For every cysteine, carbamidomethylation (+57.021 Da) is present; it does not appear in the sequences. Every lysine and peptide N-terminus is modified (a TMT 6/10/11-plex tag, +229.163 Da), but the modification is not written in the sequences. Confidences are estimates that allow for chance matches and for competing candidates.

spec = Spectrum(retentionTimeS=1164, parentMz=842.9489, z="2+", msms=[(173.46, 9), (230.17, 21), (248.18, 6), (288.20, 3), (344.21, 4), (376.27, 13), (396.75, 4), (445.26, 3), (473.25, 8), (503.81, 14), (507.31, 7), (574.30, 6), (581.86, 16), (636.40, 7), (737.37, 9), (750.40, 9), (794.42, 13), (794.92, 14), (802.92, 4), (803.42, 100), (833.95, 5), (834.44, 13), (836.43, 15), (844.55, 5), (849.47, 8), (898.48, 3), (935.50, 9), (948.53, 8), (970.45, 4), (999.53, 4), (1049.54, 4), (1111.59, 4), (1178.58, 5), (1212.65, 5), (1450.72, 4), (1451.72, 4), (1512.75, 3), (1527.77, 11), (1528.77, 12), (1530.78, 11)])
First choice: NETYVVNEMK
P(correct): 99%
Also possible: nothing close
PTMs: only the fixed ones
Molecular formula: C68[13C]8H123N15[15N]2O23S
Monoisotopic mass: 1683.8908 Da
Protein: Actin-like protein (CTHT_0046700, G0S9Q2)
Observed mass: 1683.883 Da
Residues the ladder does not order: none
Peak identities: {"376.27": "y1", "507.31": "y2", "750.40": "y4", "849.47": "y5", "948.53": "y6", "1111.59": "y7", "1212.65": "y8", "344.21": "b1", "473.25": "b2", "574.30": "b3", "737.37": "b4", "836.43": "b5", "935.50": "b6", "1049.54": "b7", "1178.58": "b8", "445.26": "a2", "833.95": "p-H2O++", "834.44": "p-NH3++", "230.17": "intact tag"}

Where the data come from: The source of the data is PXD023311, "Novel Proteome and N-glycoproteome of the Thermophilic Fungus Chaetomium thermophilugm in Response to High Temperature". The sample was obtained from Thermochaetoides thermophila. Sample details: strain: CGMCC 3.17990; material: mycelium; medium: CCM medium; time: 3 days growth; temperature: 30, 50 and 55 °C mixed in one TMT set; fraction: 11. Digestion enzyme: trypsin. Mass spectrometer: Q Exactive Plus. Fragmentation method: HCD.